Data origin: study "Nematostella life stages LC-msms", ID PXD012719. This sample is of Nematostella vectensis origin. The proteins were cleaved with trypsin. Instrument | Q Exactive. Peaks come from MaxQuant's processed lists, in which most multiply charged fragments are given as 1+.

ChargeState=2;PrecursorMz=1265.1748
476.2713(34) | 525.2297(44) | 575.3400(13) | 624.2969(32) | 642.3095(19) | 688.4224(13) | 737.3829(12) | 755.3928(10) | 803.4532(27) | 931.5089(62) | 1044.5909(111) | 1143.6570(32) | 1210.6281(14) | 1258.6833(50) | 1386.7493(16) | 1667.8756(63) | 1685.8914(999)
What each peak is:
* 476.2713 = y(4)
* 575.3400 = y(5)
* 688.4224 = y(6)
* 803.4532 = y(7)
* 931.5089 = y(8)
* 1044.5909 = y(9)
* 1143.6570 = y(10)
* 1258.6833 = y(11)
* 1386.7493 = y(12)
* 1667.8756 = y(15)-H2O
* 1685.8914 = y(15)
Best candidate: IAEVGARM(ox)EGLQDVIQDIVSEIK
Probability correct: 0.90
Chemical formula: C108H185N29O38S; Theoretical neutral mass: 2528.3156 Da; Precursor error: +7.7 ppm; Share of listed intensity explained: 91%; From protein: Vitellogenin (NEMVEDRAFT_v1g205229, A7S177); Location: 761-783; Precursor neutral mass: 2528.335 Da; Specificity: one end was not made by the enzyme; Residues whose order the peaks leave open: I1-M8, E9-L11, S20-K23